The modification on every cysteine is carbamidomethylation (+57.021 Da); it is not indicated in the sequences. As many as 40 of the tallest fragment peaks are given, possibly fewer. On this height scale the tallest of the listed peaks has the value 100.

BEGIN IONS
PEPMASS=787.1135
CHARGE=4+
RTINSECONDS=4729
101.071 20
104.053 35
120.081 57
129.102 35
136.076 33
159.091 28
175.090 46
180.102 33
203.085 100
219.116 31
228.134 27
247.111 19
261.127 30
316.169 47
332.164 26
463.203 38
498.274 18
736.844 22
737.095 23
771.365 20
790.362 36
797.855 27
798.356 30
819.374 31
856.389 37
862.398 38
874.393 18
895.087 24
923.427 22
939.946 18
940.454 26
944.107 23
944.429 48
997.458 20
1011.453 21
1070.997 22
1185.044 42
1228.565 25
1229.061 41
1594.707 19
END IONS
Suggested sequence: MAIM(ox)VQSPMFDGKVPHWYHFSCFWK (90%)
Chemical formula: C148H205N35O34S4 | Calculated mass: 3144.4271 Da | Precursor mass error: -0.7 ppm | Explained intensity: 81% | Cleavages seen: 11 of 24 | Protein's organism: Homo sapiens | Measured neutral mass: 3144.425 Da
Assigned peaks: 101.071 [immonium Q], 104.053 [immonium M], 120.081 [immonium F], 129.102 [y1-H2O], 136.076 [immonium Y], 159.091 [immonium W], 175.090 [a2], 203.085 [b2], 219.116 [internal M(ox)V-CO], 228.134 [internal VQ], 247.111 [internal M(ox)V], 261.127 [internal IM(ox)], 316.169 [b3], 332.164 [internal AIM(ox)], 463.203 [b4], 498.274 [b5-CH4SO], 790.362 [y18^3+], 797.855 [y11^2+], 798.356 [y11^2+ M+1], 819.374 [y19^3+], 874.393 [y6], 895.087 [y21^3+], 939.946 [y14^2+], 940.454 [y14^2+ M+1], 944.107 [y22^3+], 997.458 [y15^2+], 1011.453 [y7], 1070.997 [y16^2+], 1185.044 [y18^2+], 1228.565 [y19^2+], 1229.061 [y19^2+ M+1], 1594.707 [y11]

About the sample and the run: Derived from Homo sapiens. Experimental condition: extract: K-GG peptide immunoprecipitation; dose: 15 mg protein input. The protease here was trypsin. These are HCD spectra.